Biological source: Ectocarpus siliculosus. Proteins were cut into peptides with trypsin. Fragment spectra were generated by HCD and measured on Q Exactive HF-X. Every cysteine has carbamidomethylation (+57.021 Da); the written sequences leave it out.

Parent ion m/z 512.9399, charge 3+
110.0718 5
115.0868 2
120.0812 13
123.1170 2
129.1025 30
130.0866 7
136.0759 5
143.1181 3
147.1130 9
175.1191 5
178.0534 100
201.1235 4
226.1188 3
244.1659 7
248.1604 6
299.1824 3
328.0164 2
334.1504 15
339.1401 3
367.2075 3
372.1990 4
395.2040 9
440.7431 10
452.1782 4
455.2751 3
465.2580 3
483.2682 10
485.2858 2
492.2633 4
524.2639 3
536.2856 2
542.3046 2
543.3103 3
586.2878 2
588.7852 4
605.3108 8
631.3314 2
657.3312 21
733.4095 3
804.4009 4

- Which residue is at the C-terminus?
  K, lysine.

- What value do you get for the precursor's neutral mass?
  1535.798 Da, the result of (m/z minus 1.00728) times 3.

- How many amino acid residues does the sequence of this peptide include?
  Residue count: 13.

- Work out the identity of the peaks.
  147.1130 (y1 +K), 248.1604 (y2 +T), 605.3108 (y5 +DEI), 733.4095 (y6 +K), 367.2075 (y6²⁺), 440.7431 (y7²⁺ +F), 372.1990 (b3 +RQS), 485.2858 (b4 +L), 542.3046 (b5 +G), 657.3312 (b6 +D), 804.4009 (b7 +F), 524.2639 (b9²⁺ +KD), 588.7852 (b10²⁺ +E), 129.1025 (y1-H2O), 130.0866 (y1-NH3), 120.0812 (Imm-F)

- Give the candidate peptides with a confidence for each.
  RQSLGDFKDEITK
Estimated confidence: 0.99

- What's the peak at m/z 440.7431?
  The peak at m/z 440.7431 is y7²⁺: the last 7 residues (FKDEITK), charge 2+.